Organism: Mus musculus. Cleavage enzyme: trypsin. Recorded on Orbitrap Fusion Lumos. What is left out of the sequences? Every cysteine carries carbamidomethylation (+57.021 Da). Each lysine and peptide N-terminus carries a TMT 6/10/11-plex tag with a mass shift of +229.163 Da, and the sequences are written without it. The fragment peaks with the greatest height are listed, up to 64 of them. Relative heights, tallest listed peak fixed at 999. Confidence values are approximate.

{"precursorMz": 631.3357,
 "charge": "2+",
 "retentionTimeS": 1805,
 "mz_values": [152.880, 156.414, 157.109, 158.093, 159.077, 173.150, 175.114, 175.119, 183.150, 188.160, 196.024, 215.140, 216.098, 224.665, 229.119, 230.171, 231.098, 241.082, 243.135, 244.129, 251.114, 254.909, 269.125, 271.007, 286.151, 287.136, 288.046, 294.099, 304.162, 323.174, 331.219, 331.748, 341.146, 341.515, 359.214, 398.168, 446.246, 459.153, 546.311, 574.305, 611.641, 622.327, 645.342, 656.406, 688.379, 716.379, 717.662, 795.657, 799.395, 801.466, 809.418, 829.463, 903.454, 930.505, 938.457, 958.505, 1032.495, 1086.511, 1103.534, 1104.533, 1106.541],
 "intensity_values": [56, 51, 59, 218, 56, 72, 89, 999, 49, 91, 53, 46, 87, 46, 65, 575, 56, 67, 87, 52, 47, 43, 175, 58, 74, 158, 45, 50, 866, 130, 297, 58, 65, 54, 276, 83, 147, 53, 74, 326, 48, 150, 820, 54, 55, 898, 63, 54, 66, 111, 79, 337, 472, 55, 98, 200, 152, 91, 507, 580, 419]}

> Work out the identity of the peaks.
175.119 y1+, 304.162 y2+, 903.454 y8+, 359.214 b1+, 446.246 b2+, 574.305 b3+, 645.342 b4+, 716.379 b5+, 829.463 b6+, 958.505 b7+, 157.109 y1-H2O+, 158.093 y1-NH3+, 286.151 y2-H2O+, 287.136 y2-NH3+, 799.395 y7-NH3+, 331.219 a1+, 546.311 a3+, 801.466 a6+, 930.505 a7+, 622.327 prec-H2O++, 215.140 internal-LE-CO, 216.098 internal-SQ, 243.135 internal-LE, 230.171 tag ion

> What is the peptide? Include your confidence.
ESQAALEER
Probability correct: 99%
Alternatives: nothing close